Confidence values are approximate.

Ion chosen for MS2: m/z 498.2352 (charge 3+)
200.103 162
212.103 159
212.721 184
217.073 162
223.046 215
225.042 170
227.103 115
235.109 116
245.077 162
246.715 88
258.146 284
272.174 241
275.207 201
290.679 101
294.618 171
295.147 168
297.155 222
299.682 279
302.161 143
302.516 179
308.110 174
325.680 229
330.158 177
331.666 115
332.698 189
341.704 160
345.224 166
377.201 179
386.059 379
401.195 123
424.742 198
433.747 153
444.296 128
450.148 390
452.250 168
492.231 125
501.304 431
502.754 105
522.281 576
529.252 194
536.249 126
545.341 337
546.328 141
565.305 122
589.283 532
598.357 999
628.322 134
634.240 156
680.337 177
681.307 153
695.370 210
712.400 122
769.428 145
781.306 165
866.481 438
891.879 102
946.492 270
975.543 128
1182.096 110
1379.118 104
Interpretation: C[Cysteinyl]LNPSFNPPEKK
Match confidence: 85%
Other candidates: -
Mods: cysteinylation on C1
Molecular formula: C64H101N17O20S2
Intensity explained: 33%
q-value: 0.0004
Protein match: Follistatin-related protein 1 (FSTL1, Q12841)
Residues: 221-232
Ions assigned: 275.207 y2 +KK; 501.304 y4 +PE; 598.357 y5 +P; 299.682 y5^2+; 712.400 y6 +N; 522.281 y9^2+ +PSF; 450.148 b3 +C[Cysteinyl]LN; 634.240 b5 +PS; 781.306 b6 +F; 290.679 y5-H2O^2+; 695.370 y6-NH3; 308.110 a2; 492.231 parent-H2O^3+; 452.250 int(PPEK)

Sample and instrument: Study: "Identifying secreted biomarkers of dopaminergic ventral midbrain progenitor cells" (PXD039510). Sample from Homo sapiens. Sample details: method: label-free LC-MS/MS, Q Exactive HF-X. Enzyme: trypsin. The spectra were recorded with HCD fragmentation.